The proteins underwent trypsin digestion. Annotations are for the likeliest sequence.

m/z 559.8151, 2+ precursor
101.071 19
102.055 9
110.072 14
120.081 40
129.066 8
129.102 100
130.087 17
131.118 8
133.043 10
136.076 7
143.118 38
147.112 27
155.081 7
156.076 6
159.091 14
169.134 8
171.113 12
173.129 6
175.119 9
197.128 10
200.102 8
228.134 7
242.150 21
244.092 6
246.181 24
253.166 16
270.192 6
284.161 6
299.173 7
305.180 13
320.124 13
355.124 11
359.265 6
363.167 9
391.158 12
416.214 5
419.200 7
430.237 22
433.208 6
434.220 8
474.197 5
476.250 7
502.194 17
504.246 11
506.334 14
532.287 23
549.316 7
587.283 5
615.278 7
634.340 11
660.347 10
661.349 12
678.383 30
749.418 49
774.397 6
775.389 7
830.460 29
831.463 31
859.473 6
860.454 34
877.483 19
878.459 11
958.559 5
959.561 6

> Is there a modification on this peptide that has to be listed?
The answer is no.

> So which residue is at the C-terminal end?
Lysine, i.e. K.

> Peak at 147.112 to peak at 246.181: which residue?
The step is 99.069; valine (V) has residue mass 99.068 and matches it.

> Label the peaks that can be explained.
y1+: 147.112
y2+: 246.181
y3+: 359.265
y4+: 506.334
y6+: 678.383
y7+: 749.418
y8+: 877.483
b2+: 129.066
b3+: 242.150
y1-H2O+: 129.102
y1-NH3+: 130.087
y6-NH3+: 661.349
y8-H2O+: 859.473
y8-NH3+: 860.454
y8-H2O++: 430.237
a2+: 101.071
int(AGD): 244.092
int(GIQ): 299.173
int(GDF): 320.124
int(AGDF): 391.158
int(GDFI): 433.208
immonium F: 120.081

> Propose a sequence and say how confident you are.
AGIQAGDFIVK
Confidence in the match: firm, 99%
Other candidates: none

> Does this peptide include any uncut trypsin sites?
No, none.